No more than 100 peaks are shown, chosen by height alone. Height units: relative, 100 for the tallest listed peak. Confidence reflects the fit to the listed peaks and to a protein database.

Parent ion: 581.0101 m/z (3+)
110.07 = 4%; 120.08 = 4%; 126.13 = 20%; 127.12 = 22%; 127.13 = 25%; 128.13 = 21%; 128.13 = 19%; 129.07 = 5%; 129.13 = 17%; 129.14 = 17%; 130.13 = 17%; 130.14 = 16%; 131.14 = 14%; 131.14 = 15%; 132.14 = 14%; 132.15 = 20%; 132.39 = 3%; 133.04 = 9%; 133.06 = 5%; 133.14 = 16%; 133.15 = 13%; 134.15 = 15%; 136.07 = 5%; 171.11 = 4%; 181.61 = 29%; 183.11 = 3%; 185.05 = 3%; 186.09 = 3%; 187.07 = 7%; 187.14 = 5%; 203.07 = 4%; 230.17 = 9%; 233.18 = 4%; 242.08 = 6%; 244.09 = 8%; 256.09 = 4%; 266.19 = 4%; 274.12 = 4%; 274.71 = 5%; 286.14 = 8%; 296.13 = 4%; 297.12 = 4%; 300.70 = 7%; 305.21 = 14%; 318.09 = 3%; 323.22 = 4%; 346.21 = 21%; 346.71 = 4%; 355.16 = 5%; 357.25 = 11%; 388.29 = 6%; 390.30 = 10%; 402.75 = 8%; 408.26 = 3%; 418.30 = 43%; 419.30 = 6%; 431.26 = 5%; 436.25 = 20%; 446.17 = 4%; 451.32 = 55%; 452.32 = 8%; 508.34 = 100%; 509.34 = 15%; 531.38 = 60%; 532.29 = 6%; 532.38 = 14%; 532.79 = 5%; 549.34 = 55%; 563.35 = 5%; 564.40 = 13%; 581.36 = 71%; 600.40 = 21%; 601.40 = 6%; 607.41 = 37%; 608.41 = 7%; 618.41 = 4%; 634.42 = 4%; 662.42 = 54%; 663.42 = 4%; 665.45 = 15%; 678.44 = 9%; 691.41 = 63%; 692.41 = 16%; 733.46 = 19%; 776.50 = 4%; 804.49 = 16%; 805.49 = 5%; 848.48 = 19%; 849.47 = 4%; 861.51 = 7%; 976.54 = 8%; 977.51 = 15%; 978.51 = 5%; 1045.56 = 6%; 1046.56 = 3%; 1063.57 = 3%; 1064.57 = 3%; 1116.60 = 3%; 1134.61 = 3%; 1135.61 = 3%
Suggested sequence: (tmtpro)-IIC(cam)LGDSAVGK(tmtpro) 99%
Mods: a TMTpro tag on the N-terminus, carbamidomethylation on C3 and a TMTpro tag on K11; Calculated mass: 1740.0101 Da; Error: -0.9 ppm; Share of listed intensity explained: 61%; Backbone bonds with an ion: 10 of 10; Neutral mass: 1740.008 Da; Order not fixed by the main ion series: none
Explained peaks:
508.34  y2
691.41  b3
531.38  b2
451.32  y1
418.30  b1
607.41  y3
127.13  reporter ion
127.12  reporter ion
128.13  reporter ion
132.15  reporter ion
126.13  reporter ion
128.13  reporter ion
130.13  reporter ion
129.13  reporter ion
129.14  reporter ion
130.14  reporter ion
133.14  reporter ion
804.49  b4
692.41  b3 M+1
509.34  y2 M+1
134.15  reporter ion
131.14  reporter ion
131.14  reporter ion
132.14  reporter ion
305.21  tag ion
532.38  b2 M+1
133.15  reporter ion
390.30  a1
133.04  imm. C(cam)
678.44  y4
286.14  int(LGD)
976.54  b6
452.32  y1 M+1
861.51  b5
608.41  y3 M+1
1045.56  b7-H2O
419.30  b1 M+1
805.49  b4 M+1
776.50  a4
274.12  int(IC(cam))
203.07  int(DS)
171.11  int(LG)
446.17  int(C(cam)LGD)
1134.61  b8
1063.57  b7
1116.60  b8-H2O
1135.61  b8 M+1
1064.57  b7 M+1
1046.56  b7-H2O M+1
185.05  int(DS-H2O)

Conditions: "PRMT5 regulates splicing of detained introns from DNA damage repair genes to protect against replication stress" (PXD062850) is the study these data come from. The sample is from Homo sapiens. Conditions of this sample: material: Merkel cell carcinoma cells. Protease used: trypsin. Spectra were acquired by HCD fragmentation; the instrument was Orbitrap Eclipse.